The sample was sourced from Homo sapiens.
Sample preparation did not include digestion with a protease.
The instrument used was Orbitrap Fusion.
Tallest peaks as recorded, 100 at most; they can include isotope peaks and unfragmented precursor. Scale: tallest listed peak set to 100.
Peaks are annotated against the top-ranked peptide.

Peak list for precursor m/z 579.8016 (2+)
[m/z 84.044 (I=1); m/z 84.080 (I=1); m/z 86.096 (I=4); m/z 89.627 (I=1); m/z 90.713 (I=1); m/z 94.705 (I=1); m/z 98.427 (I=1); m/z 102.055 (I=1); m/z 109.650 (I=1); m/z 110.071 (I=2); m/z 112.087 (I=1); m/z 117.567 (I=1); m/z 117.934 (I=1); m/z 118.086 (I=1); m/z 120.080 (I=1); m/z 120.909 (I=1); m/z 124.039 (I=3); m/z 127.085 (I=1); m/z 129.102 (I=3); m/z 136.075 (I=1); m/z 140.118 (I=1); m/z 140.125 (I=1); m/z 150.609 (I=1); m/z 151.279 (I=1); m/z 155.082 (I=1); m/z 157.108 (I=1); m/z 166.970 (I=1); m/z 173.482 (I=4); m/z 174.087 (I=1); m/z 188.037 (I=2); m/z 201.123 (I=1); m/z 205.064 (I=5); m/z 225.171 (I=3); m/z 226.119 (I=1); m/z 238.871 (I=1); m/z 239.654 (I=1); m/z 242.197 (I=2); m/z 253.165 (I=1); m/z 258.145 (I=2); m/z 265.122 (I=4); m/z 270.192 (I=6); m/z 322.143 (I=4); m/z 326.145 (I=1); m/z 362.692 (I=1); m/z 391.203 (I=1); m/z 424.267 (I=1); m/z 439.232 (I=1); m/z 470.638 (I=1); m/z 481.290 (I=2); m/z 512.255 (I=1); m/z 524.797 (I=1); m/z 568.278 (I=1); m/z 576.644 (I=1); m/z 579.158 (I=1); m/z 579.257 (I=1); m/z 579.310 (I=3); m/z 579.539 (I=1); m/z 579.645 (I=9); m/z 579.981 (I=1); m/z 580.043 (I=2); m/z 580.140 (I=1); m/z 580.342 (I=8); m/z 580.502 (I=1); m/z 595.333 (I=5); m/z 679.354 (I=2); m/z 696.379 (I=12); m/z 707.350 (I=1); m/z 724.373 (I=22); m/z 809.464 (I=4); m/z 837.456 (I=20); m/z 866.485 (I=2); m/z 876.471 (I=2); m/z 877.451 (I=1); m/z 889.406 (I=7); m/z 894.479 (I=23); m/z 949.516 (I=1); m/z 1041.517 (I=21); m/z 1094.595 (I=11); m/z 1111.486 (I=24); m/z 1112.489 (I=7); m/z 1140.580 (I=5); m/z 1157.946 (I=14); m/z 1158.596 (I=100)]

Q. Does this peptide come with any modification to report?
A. Yes - oxidation on M10.

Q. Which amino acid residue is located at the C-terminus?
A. Valine (V).

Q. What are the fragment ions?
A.
y1 118.086
y2 265.122
y3 322.143
y9 889.406
b2 270.192
b4 424.267
b5 481.290
b6 595.333
b7 724.373
b7^2 362.692
b8 837.456
b9 894.479
b10 1041.517
y2-CH4SO 201.123
y3-CH4SO 258.145
b2-NH3 253.165
b7-NH3 707.350
b9-H2O 876.471
b9-NH3 877.451
b9-NH3^2 439.232
b10-H2O^2 512.255
a2 242.197
a7 696.379
a8 809.464
a9 866.485
parent 1158.596
internal PGGN 326.145
imm E-H2O 84.044
imm L/I 86.096
imm E 102.055
imm R-NH3 112.087

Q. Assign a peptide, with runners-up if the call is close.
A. RLPGGNEIGM(+15.99)V
Confidence: 0.99
Could also be: none in contention

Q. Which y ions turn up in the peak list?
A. y1, y2, y3 and y9.

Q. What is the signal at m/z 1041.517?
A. The signal at m/z 1041.517 corresponds to b10, namely the first 10 residues (RLPGGNEIGM), charge 1+.

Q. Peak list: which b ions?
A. b2, b4, b5, b6, b7, b8, b9 and b10.

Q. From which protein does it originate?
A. Acetyl-CoA carboxylase 1 (ACACA, Q13085), residues 1650 to 1660.